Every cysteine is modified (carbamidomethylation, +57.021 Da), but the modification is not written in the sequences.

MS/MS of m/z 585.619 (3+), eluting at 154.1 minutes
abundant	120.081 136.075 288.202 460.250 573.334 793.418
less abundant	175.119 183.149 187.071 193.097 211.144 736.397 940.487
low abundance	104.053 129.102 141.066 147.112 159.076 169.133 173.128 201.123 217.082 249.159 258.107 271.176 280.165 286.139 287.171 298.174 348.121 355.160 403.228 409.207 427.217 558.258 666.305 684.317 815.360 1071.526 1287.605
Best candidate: ADAPLSEMFGYIGDLR [confident, 99%]
PTMs: none | Chemical formula: C78H119N19O25S | Calculated mass: 1753.8345 Da | Bond coverage: 13 of 15 | Observed mass: 1753.835 Da | Stretches of unproven order: A1-D2, S6-E7
Ions assigned: 288.202 (y2); 120.081 (imm(F)); 136.075 (imm(Y)); 460.250 (y4); 793.418 (y7); 573.334 (y5); 940.487 (y8); 187.071 (b2); 175.119 (y1); 736.397 (y6); 183.149 (int. PL-28); 211.144 (int. PL); 104.053 (imm(M)); 201.123 (int. LS); 427.217 (int. PLSE); 159.076 (a2); 298.174 (int. PLS); 1287.605 (y11); 684.317 (b7); 280.165 (int. PLS-18); 815.360 (b8); 217.082 (int. SE); 271.176 (y2-17); 258.107 (b3); 1071.526 (y9); 403.228 (y3); 286.139 (int. IGD); 558.258 (int. PLSEM); 287.171 (y5^2); 173.128 (int. LS-28); 666.305 (b7-18); 355.160 (b4); 348.121 (int. SEM)

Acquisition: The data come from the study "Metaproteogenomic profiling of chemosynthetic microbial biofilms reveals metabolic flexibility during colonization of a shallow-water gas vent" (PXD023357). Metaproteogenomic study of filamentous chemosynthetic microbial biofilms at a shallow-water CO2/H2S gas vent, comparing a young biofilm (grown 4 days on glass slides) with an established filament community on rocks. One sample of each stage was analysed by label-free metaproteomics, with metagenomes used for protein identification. Experimental condition: organism: microbial mat metagenome (Epsilon- and Gammaproteobacteria); material: filamentous microbial biofilm; setting: shallow-water marine gas vent, about 3 m depth; extract: total protein, Laemmli buffer and urea, in-gel trypsin digest; method: label-free nanoLC-MS/MS, C18, Q Exactive HF, data-dependent acquisition. Protein digestion was performed with trypsin.